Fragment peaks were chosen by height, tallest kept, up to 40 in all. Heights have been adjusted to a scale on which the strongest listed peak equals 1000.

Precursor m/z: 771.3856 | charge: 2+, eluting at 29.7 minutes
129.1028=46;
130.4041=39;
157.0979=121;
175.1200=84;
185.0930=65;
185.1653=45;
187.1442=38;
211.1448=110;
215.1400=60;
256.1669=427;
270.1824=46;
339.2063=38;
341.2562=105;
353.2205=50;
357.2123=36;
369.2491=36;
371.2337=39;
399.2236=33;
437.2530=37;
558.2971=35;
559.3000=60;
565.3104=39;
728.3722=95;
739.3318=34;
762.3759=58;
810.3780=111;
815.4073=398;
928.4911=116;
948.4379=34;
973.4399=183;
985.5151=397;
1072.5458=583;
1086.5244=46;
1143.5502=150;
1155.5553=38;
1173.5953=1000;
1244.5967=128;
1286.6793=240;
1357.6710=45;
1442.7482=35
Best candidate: SPLTGLYAESYAGGR, 0.99
Mods: none; Molecular formula: C68H104N18O23; Calculated mass: 1540.7522 Da; Error: +2.9 ppm; Intensity explained: 21%; Bond coverage: 8 of 14; Measured neutral mass: 1540.757 Da; Order not shown by the fragments: S1-P2, E9-G14
Annotated peaks: 973.4399 is y9; 1143.5502 is y11; 1244.5967 is y12; 157.0979 is a2; 810.3780 is y8; 175.1200 is y1; 185.0930 is b2; 762.3759 is precursor-H2O 2+; 270.1824 is a3; 1086.5244 is y10; 1357.6710 is y13; 739.3318 is y7; 399.2236 is b4
Apparently also in the isolation window: VGVITSGISYQYVR, charge 2, m/z 771.42; its peaks: 256.1669 is b3; 369.2491 is b4; 437.2530 is y3; 565.3104 is y4; 728.3722 is y5; 815.4073 is y6; 928.4911 is y7; 985.5151 is y8; 1072.5458 is y9; 1173.5953 is y10; 1286.6793 is y11

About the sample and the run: Taxonomy: Desulfofundulus sp. TPOSR. Recorded for this sample: strain: TPOSR (DSM 110707); genome: GCF_011393055.1; material: cells; treatment: lactate (20 mM) as electron donor; time: mid-exponential phase. The digesting enzyme was trypsin. Setup: Orbitrap Exploris 480, HCD.